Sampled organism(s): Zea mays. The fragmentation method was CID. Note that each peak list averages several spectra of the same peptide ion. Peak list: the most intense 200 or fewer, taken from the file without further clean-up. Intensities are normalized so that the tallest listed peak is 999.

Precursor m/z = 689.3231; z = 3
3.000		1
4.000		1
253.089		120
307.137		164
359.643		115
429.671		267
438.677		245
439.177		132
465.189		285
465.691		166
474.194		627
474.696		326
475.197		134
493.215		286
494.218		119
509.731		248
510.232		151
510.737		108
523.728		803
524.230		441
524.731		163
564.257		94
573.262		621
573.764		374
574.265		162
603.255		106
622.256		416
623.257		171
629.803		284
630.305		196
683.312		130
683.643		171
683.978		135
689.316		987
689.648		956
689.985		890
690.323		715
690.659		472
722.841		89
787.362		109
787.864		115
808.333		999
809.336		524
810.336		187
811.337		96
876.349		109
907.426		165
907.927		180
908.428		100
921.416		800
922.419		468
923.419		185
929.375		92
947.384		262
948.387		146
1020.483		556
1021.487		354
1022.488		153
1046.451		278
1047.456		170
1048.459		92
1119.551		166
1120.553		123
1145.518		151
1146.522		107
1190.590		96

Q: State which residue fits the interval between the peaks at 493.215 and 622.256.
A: A gap of 129.041 fits glutamate (E), residue mass 129.043.

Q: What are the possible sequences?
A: DHGGVHDGTAVVLWEWC(cam)K
Estimated confidence: 99%
Other candidates: n/a

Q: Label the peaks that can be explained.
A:
253.089	b_2+
307.137	y_2+
359.643	b_7++
429.671	b_9-H2O++
438.677	b_9++
439.177	b_9++ M+1
465.189	b_10-H2O++
465.691	b_10-H2O++ M+1
474.194	b_10++
474.696	b_10++ M+1
475.197	b_10++ M+2
493.215	y_3+
494.218	y_3+ M+1
523.728	b_11++
524.230	b_11++ M+1
524.731	b_11++ M+2
564.257	b_12-H2O++
573.262	b_12++
573.764	b_12++ M+1
574.265	b_12++ M+2
603.255	b_6+
622.256	y_4+
623.257	y_4+ M+1
629.803	b_13++
630.305	b_13++ M+1
683.312	p-H2O+++
683.643	p-H2O+++ M+1
683.978	p-H2O+++ M+2
689.316	p+++
689.648	p+++ M+1
689.985	p+++ M+2
690.323	p+++ M+3
722.841	b_14++
787.362	b_15++
787.864	b_15++ M+1
808.333	y_5+
809.336	y_5+ M+1
810.336	y_5+ M+2
811.337	y_5+ M+3
876.349	b_9+
907.426	y_16++
907.927	y_16++ M+1
908.428	y_16++ M+2
921.416	y_6+
922.419	y_6+ M+1
923.419	y_6+ M+2
929.375	b_10-H2O+
947.384	b_10+
948.387	b_10+ M+1
1020.483	y_7+
1021.487	y_7+ M+1
1022.488	y_7+ M+2
1046.451	b_11+
1047.456	b_11+ M+1
1048.459	b_11+ M+2
1119.551	y_8+
1120.553	y_8+ M+1
1145.518	b_12+
1146.522	b_12+ M+1
1190.590	y_9+

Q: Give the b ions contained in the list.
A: b2, b6, b7, b9, b10, b11, b12, b13, b14 and b15.

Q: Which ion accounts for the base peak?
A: Identity of m/z 808.333: y_5+ - the last 5 residues (WEWCK), charge 1+.